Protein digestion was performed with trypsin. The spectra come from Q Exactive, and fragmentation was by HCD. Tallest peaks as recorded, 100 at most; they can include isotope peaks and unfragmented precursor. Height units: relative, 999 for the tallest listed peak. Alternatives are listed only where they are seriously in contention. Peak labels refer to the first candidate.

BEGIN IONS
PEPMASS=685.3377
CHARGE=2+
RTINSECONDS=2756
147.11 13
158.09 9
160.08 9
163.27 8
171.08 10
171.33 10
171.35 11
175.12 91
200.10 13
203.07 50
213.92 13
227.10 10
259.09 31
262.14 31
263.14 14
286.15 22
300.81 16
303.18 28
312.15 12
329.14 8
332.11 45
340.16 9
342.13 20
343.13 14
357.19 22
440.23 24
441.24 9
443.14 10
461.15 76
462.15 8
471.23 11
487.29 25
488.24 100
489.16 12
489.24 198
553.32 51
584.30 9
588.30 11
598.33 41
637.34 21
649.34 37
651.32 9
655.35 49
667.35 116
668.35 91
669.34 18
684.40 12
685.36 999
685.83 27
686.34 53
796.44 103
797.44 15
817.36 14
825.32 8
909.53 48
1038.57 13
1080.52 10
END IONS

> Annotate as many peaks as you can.
175.12 y1 +R; 303.18 y2 +Q; 440.23 y3 +H; 553.32 y4 +L; 668.35 y5 +D; 796.44 y6 +K; 909.53 y7 +I; 1038.57 y8 +E; 584.30 y9^2+ +E; 203.07 b2 +SD; 332.11 b3 +E; 461.15 b4 +E; 817.36 b7 +IKD; 158.09 y1-NH3; 286.15 y2-NH3; 651.32 y5-NH3; 443.14 b4-H2O; 259.09 int EE; 441.24 y3 isotope; 462.15 b4 isotope; 797.44 y6 isotope

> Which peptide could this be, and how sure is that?
* SDEEIKDLHQR, probability 99%

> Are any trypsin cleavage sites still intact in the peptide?
1 left uncut: after K6.

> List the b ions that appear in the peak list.
b2, b3, b4 and b7.

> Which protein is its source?
Epoxide hydrolase 1 (Ephx1, P07687), residues 56 to 66 (shared; other genes: 1).

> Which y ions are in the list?
y1, y2, y3, y4, y5, y6, y7, y8 and y9.